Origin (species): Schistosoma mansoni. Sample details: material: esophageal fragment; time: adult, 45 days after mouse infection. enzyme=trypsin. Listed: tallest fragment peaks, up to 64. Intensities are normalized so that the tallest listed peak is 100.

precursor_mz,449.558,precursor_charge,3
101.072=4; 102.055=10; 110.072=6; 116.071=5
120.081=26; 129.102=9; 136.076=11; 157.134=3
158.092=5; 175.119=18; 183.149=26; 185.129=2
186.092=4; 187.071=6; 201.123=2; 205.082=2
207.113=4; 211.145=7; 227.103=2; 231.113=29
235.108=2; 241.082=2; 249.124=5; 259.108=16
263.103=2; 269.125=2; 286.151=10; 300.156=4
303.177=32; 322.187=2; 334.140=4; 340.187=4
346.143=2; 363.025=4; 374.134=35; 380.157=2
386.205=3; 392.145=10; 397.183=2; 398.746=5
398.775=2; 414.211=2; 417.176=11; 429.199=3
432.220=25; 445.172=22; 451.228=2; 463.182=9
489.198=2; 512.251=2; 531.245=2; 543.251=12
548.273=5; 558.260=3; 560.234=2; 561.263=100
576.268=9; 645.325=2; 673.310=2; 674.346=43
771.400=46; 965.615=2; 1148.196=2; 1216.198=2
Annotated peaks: y1 +R = 175.119 | y2 +Q = 303.177 | y3 +E = 432.220 | y4 +E = 561.263 | y5 +I = 674.346 | y6 +P = 771.400 | y6++ = 386.205 | b3 +EFD = 392.145 | b4 +A = 463.182 | b5 +L = 576.268 | y1-NH3 = 158.092 | y2-NH3 = 286.151 | y3-H2O = 414.211 | y4-H2O = 543.251 | b2-H2O = 259.108 | b3-H2O = 374.134 | b4-H2O = 445.172 | b5-H2O = 558.260 | a1 = 102.055 | a2 = 249.124 | a5 = 548.273 | internal-AL-CO = 157.134 | internal-LP-CO = 183.149 | internal-AL = 185.129 | internal-DA = 187.071 | internal-LP = 211.145 | internal-FD-CO = 235.108 | internal-FD = 263.103 | internal-DAL = 300.156 | internal-FDA = 334.140 | internal-PIE = 340.187 | immonium Q = 101.072 | immonium F = 120.081
Candidate: EFDALPIEEQR
Conf.: high, 99%
PTMs: none | Calculated mass: 1345.6514 Da | Bonds covered: 8 of 10 | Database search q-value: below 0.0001 | Precursor neutral mass: 1345.652 Da